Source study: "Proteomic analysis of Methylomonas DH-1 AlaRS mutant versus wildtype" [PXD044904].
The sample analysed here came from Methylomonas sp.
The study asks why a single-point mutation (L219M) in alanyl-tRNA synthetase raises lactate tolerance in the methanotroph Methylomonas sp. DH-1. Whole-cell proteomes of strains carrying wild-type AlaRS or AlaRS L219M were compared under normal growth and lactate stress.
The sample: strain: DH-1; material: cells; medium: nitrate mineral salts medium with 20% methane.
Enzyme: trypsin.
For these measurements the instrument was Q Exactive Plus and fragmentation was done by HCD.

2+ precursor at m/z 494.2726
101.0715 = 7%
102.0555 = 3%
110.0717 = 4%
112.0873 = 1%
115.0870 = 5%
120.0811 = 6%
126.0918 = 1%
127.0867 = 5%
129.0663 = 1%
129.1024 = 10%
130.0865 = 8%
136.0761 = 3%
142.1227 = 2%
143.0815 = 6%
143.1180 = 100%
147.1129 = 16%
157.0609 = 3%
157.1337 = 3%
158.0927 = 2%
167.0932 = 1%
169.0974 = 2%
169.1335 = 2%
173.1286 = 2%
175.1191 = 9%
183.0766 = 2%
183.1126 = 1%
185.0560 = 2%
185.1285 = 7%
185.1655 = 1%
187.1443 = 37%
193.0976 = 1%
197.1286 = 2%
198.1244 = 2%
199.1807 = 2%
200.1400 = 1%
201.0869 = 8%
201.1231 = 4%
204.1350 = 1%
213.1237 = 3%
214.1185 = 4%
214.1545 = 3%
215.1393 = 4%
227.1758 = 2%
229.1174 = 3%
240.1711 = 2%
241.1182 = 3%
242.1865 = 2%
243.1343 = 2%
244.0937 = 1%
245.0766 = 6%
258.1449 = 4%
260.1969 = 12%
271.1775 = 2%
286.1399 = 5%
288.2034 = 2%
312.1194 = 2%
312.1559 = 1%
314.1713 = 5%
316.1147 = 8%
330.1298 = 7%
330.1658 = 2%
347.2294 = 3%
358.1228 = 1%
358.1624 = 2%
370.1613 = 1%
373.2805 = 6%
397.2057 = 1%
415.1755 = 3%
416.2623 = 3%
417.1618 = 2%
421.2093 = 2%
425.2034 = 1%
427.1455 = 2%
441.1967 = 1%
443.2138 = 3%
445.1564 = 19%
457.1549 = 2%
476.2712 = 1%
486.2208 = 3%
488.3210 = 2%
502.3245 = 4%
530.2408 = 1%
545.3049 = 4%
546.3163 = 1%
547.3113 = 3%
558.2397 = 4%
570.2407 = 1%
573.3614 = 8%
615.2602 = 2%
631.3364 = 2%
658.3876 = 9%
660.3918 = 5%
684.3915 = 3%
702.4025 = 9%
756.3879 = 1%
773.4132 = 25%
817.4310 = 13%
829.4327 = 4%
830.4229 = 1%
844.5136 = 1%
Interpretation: [Carbamidomethyl]-LDEAEILK, 0.75; alternatively [Carbamidomethyl]-IDEAELLK, 0.15
I/L variants: identical fragment masses.
Annotated peaks for the first candidate: 143.1180 a1, 445.1564 internal DEAE, 147.1129 y1, 817.4310 y7, 260.1969 y2, 129.1024 y1-H2O, 702.4025 y6, 130.0865 y1-NH3, 316.1147 internal DEA, 573.3614 y5, 330.1298 internal EAE, 373.2805 y3, 314.1713 internal AEI, 286.1399 b2, 258.1449 a2, 502.3245 y4, 486.2208 b4, 684.3915 y6-H2O, 102.0555 immonium E, 443.2138 internal EAEI, 312.1194 internal EAE-H2O, 615.2602 b5, 242.1865 y2-H2O